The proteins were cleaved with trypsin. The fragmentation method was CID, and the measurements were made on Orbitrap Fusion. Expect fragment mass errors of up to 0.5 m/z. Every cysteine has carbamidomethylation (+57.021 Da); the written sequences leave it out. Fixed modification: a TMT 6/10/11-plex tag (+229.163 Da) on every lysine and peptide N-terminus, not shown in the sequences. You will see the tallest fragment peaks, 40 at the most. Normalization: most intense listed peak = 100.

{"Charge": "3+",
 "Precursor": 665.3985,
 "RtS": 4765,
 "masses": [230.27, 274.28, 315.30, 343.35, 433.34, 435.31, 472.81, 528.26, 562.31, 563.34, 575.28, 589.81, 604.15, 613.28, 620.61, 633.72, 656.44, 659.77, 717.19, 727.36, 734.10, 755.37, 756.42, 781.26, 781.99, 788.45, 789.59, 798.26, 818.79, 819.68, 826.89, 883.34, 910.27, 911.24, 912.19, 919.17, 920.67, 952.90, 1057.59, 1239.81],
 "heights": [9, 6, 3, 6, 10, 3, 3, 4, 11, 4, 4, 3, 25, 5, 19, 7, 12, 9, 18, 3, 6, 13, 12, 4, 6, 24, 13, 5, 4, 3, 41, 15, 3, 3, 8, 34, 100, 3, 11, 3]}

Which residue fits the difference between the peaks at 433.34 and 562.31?
The residue mass of glutamate (E) is 129.04, which matches the gap of 128.97.

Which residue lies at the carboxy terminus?
Lysine, K.

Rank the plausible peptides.
LGQQVPVVRPEEGK (prob. 0.99)

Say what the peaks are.
315.30 = a1+, 343.35 = b1+, 433.34 = y2+, 472.81 = y6++, 528.26 = b3+, 562.31 = y3+, 563.34 = y3+ 13C, 604.15 = b9++, 620.61 = y9++, 656.44 = b4+, 659.77 = p-H2O+++, 717.19 = b11++, 734.10 = y11++, 755.37 = b5+, 788.45 = y5+, 789.59 = y5+ 13C, 798.26 = y12++, 826.89 = y13++, 1239.81 = y9+

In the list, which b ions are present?
b1, b3, b4, b5, b9 and b11.

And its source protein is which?
peptidylprolyl isomerase (PAPYR_4128, A0ABQ8USL5), residues 360 to 373.

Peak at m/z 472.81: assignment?
Identity of m/z 472.81: y6++ - the last 6 residues (RPEEGK), charge 2+.